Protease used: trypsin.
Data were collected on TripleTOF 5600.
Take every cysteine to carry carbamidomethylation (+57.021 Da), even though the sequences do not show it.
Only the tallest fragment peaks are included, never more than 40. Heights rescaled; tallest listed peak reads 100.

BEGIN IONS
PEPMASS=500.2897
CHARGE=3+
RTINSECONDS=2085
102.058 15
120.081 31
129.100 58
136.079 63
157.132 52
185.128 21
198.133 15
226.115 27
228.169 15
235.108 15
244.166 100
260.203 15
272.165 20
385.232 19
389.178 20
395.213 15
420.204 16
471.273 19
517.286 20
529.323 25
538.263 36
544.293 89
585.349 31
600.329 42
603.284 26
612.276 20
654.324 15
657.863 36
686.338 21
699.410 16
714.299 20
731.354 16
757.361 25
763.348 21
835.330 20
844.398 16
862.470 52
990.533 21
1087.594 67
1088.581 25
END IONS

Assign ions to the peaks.
244.17	y2
600.33	y5
699.41	y6
862.47	y7
990.53	y8
1087.59	y9
544.29	y9(2+)
657.86	y11(2+)
185.13	b2
198.13	b4-NH3(2+)
157.13	a2
228.17	int. VK

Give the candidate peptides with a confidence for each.
1. AIVKPQYVDQIPK 0.99

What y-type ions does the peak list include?
y2, y5, y6, y7, y8, y9 and y11.

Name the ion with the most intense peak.
m/z 244.166 is assigned as y2, that is, the last 2 residues (PK), charge 1+.

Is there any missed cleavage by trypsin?
None present.

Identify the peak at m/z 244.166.
It is y2 at m/z 244.166: the last 2 residues (PK), charge 1+.